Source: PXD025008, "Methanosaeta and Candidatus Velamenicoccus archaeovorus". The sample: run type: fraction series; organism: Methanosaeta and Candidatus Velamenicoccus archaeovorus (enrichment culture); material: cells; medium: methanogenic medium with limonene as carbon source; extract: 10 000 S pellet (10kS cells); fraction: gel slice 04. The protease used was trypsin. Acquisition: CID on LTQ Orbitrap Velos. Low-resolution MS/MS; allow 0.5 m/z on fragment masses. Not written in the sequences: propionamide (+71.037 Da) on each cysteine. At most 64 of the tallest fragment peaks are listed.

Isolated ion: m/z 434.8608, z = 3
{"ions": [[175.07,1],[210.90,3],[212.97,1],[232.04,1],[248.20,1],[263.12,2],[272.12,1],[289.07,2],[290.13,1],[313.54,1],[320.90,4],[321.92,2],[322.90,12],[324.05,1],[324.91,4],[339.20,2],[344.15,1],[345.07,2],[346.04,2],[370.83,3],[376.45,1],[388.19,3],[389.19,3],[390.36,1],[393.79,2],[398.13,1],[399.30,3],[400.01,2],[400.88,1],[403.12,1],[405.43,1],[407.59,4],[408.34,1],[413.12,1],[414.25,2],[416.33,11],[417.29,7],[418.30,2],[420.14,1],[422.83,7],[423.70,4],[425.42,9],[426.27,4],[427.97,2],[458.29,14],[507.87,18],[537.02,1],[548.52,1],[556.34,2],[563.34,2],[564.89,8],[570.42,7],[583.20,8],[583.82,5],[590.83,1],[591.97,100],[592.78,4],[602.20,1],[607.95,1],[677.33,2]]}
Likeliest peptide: CNVTHNCVDR
Reliability: 99%
Could also be: none found
Modified residues: only the fixed ones | Chemical formula: C50H83N19O18S2 | Mass error: +0.1 ppm | Matched intensity: 13% | Backbone bonds with an ion: 5 of 9 | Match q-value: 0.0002 | Precursor neutral mass: 1301.561 Da | Order not fixed by the main ion series: C1-N2, T4-H5, V8-R10
Peak assignments:
* 289.07 = b2
* 388.19 = b3
* 389.19 = y3
* 390.36 = y3 isotope
* 507.87 = y8++
* 563.34 = y4
* 564.89 = y9++ or b9++
* 677.33 = y5